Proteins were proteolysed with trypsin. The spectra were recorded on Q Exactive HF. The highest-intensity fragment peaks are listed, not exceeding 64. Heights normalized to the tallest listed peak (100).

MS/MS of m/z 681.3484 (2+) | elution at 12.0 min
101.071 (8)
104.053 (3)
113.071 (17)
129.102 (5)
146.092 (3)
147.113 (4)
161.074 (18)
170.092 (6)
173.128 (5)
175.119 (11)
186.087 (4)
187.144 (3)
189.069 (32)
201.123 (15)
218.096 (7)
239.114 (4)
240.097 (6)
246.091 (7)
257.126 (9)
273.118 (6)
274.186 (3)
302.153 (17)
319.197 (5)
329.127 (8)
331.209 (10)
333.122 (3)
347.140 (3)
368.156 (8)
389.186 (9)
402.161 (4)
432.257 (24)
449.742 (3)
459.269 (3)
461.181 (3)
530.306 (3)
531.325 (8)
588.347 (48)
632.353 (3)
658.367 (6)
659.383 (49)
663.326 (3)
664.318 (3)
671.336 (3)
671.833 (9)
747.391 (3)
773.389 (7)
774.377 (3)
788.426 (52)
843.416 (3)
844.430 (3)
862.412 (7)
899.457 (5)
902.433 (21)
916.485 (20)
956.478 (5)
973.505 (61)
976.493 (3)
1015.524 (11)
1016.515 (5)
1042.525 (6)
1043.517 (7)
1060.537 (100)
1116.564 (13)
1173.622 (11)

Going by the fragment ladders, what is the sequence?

The precursor ion at m/z 681.3484 carries charge 2+, so its neutral mass is 1360.682 Da.

Reading from the C-terminal end, the y series starts at water plus a proton (19.018):
y1 175.119: +156.101 = R
y2 274.186: +99.067 = V
y3 331.209: +57.023 = G
y4 432.257: +101.048 = T
y5 531.325: +99.068 = V
y6 588.347: +57.022 = G
y7 659.383: +71.036 = A
y8 788.426: +129.043 = E
y9 916.485: +128.059 = Q
y10 973.505: +57.020 = G
y11 1060.537: +87.032 = S
y12 1173.622: +113.085 = L/I
From the last y ion to the whole peptide (MH+): 188.07 = possibly G + M, or S + T (order not shown)

b ions in order from the N-terminus, measured from a proton (1.007):
b2 189.069: +188.062 = possibly G + M, or S + T (order not shown)
b3 302.153: +113.084 = L/I
b4 389.186: +87.033 = S

Result: (188.062 Da)LSGQEAGVTGVR, incomplete where a mass is shown. L = Leu or Ile.

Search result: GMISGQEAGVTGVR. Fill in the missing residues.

GM accounts for the 188.062 gap (calc. 188.062).
Total: 1360.677 Da calculated, 1360.682 Da from the precursor.

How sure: firm
Labelled peaks:
101.071  immonium Q
104.053  immonium M
161.074  a2
173.128  int. IS-CO
175.119  y1
186.087  int. GQ
189.069  b2
201.123  int. IS
273.118  int. SGQ
274.186  y2
302.153  b3
331.209  y3
389.186  b4
402.161  int. SGQE
432.257  y4
449.742  y9-H2O^2+
531.325  y5
588.347  y6
659.383  y7
788.426  y8
899.457  y9-NH3
916.485  y9
956.478  y10-NH3
973.505  y10
1042.525  y11-H2O
1043.517  y11-NH3
1060.537  y11
1173.622  y12